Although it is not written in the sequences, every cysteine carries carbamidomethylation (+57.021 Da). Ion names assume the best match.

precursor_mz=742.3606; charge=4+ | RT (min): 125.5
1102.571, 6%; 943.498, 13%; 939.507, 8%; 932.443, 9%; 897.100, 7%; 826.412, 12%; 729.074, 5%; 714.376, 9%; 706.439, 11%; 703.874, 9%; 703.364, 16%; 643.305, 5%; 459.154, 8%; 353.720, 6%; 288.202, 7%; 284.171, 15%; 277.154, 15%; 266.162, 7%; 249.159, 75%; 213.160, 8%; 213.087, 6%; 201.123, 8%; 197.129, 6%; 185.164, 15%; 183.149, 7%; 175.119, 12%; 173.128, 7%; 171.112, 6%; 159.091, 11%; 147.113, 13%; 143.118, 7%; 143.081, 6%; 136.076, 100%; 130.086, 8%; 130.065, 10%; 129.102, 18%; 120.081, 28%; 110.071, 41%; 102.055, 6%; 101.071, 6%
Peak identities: 147.113 (y1), 284.171 (y2), 943.498 (y9), 703.364 (y13++), 932.443 (y17++), 897.100 (y25+++), 277.154 (b2), 826.412 (b8), 939.507 (b9), 1102.571 (b10), 129.102 (y1-H2O), 130.086 (y1-NH3), 266.162 (y2-H2O), 249.159 (a2), 143.118 (LG-CO internal), 171.112 (LG internal), 213.087 (PD internal), 459.154 (PDMD internal), 102.055 (Imm-E), 110.071 (Imm-H), 120.081 (Imm-F), 136.076 (Imm-Y)
Leading candidate: YIANLGHGLYPDMDPEHVGAFVDAVHK via the M+1 peak (0.85)
PTMs: none | Formula: C135H197N35O39S | From protein: Uroporphyrinogen decarboxylase (UROD, P06132) | Organism: Homo sapiens

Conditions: Sample from Homo sapiens. The sample: strain: primary erythroid progenitor (CFU-E) cells; material: whole cell lysate; clinical group: healthy donor; treatment: unstimulated, growth factor deprived; method: label-free LC-MS/MS, Q Exactive. Protease for the digest: trypsin. Peptide fragmentation: HCD.